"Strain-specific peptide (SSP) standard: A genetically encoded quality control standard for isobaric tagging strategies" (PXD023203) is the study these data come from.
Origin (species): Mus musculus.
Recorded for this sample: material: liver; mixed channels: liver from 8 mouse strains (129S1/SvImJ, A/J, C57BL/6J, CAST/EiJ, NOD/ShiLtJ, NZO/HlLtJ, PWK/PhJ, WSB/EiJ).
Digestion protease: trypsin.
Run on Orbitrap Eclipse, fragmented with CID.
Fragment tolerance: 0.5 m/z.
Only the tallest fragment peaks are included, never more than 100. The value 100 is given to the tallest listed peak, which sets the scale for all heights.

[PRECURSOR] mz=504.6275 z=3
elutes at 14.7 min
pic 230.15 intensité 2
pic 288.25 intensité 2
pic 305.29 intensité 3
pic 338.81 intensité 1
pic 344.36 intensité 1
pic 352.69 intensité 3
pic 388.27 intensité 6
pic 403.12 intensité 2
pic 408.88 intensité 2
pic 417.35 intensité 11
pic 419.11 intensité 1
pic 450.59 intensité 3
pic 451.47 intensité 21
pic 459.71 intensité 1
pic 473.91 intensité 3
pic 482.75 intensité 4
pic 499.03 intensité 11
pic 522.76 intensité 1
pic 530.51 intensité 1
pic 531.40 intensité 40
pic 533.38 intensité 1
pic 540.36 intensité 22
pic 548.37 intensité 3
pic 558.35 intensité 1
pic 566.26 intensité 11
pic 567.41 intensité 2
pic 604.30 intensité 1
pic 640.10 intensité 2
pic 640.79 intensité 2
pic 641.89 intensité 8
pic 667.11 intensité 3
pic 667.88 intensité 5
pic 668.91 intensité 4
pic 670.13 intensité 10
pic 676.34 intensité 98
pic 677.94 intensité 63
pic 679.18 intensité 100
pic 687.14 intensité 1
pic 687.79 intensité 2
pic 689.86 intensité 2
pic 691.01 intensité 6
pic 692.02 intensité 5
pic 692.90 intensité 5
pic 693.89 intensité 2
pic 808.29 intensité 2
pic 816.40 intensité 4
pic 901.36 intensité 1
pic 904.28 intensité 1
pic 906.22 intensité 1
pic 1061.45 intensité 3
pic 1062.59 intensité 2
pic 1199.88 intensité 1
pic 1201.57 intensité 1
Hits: {"(+304.21)-NREELDK(+304.21)": "high"}
Modifications: a TMTpro tag on the N-terminus and a TMTpro tag on K7; Elemental formula: C52[13C]14H112N14[15N]4O21; Mass error: +0.4 ppm; Explained intensity: 61%; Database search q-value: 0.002; Residues the ladder does not order: N1-E3
Peak annotations: 451.47 [y1], 566.26 [y2], 679.18 [y3], 352.69 [b3++], 417.35 [b4++], 473.91 [b5++], 1061.45 [b6], 531.40 [b6++], 548.37 [y2-H2O], 816.40 [b4-NH3], 676.34 [a3], 567.41 [y2 isotope], 1062.59 [b6 isotope]